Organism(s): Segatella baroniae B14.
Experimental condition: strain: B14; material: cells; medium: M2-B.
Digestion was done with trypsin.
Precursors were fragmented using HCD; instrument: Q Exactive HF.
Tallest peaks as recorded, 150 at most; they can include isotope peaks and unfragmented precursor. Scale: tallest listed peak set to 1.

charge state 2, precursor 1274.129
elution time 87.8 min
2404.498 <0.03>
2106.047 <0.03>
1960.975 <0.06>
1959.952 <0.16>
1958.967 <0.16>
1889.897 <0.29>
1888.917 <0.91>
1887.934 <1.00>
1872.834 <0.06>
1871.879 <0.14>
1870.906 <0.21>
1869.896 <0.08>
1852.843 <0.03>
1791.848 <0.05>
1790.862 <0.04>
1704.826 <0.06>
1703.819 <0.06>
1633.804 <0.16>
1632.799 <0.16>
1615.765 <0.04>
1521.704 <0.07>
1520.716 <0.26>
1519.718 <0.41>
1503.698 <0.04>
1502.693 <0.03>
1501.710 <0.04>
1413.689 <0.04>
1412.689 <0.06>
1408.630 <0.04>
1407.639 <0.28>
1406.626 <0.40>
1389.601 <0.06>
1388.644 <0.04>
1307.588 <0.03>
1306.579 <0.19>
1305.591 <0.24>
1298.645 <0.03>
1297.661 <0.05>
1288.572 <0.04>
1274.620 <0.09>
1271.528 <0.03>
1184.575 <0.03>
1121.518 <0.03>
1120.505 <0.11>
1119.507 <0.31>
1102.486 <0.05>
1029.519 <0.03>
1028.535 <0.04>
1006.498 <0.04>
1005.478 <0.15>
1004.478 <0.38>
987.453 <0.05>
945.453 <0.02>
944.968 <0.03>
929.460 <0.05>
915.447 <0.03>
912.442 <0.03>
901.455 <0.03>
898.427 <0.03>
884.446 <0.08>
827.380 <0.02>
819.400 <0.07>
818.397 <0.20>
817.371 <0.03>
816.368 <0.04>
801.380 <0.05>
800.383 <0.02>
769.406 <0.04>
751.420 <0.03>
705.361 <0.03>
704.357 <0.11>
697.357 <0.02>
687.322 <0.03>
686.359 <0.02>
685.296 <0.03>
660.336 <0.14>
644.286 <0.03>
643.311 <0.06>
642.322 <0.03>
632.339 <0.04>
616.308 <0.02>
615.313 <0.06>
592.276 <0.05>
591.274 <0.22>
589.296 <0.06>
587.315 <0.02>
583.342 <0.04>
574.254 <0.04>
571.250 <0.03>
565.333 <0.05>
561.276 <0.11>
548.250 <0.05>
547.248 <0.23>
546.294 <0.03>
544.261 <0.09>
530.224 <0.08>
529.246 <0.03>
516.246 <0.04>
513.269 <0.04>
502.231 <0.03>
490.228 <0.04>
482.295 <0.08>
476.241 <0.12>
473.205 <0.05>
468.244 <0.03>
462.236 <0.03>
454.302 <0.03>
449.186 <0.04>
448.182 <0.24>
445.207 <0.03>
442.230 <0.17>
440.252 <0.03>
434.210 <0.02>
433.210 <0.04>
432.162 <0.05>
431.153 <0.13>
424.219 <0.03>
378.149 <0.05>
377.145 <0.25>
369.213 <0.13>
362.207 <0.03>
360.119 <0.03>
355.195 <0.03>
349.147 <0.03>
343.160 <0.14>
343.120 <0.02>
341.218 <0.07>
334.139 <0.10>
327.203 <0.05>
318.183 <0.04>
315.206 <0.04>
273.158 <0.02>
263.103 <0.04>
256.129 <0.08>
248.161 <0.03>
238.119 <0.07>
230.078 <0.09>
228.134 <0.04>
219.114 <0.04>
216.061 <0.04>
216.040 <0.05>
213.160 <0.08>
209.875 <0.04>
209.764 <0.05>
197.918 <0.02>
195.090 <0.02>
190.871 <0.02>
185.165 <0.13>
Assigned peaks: y(2) 248.161, y(3) 362.207, y(4) 476.241, y(5) 591.274, y(6) 704.357, y(7) 818.397, y(8) 1004.478, y(9) 1119.507, y(10) 1305.591, y(11) 1406.626, y(12) 1519.718, y(13) 1632.799, y(14) 1703.819, y(15) 1790.862, y(16) 1887.934, y(17) 1958.967, y(18) 2106.047, b(2) 213.160, b(3) 327.203, b(4) 442.230, b(5) 589.296, b(6) 660.336, b(9) 915.447, b(10) 1028.535, y(5)-NH3 574.254, y(6)-H2O 686.359, y(6)-NH3 687.322, y(7)-H2O 800.383, y(7)-NH3 801.380, y(8)-NH3 987.453, y(9)-NH3 1102.486, y(10)-NH3 1288.572, y(11)-H2O 1388.644, y(11)-NH3 1389.601, y(12)-H2O 1501.710, y(12)-NH3 1502.693, y(13)-NH3 1615.765, y(16)-H2O 1869.896, y(16)-NH3 1870.906, b(4)-H2O 424.219, b(6)-H2O 642.322, b(6)-NH3 643.311, b(8)-NH3 827.380, b(9)-NH3 898.427, a(2) 185.165, a(6) 632.339, int FA 219.114, int IN 228.134, int ND 230.078, int APS-H2O 238.119, int APS 256.129, int DF 263.103, int DFA 334.139, int IND 343.160, int PSAI 369.213, int NDF 377.145, int NDFA 448.182, int PSAIL 482.295, int INDF 490.228, int LTWD 516.246, int PSAILT 583.342, int NDF iso1 378.149, int NDFA iso1 449.186, y(5) iso1 592.276, y(6) iso1 705.361, y(7) iso1 819.400, y(8) iso1 1005.478, y(9) iso1 1120.505, y(9) iso2 1121.518, y(11) iso1 1407.639, y(12)-NH3 iso1 1503.698, y(12) iso1 1520.716, y(13) iso1 1633.804, y(14) iso1 1704.826
Best match: VINDFAPSAILTWDWNIDNNTK
Estimated confidence: 0.99
Modifications: none | Formula: C116H171N29O36 | Calculated mass: 2546.2442 Da | Share of listed intensity explained: 64% | Backbone bonds with an ion: 19 of 21 | Protein match: Uncharacterized protein (PBR_1849, D8DUU6) | Position in protein: 268-289 | Taxon: Segatella baroniae | Measured neutral mass: 2546.243 Da | Order not fixed by the main ion series: V1-I2, T21-K22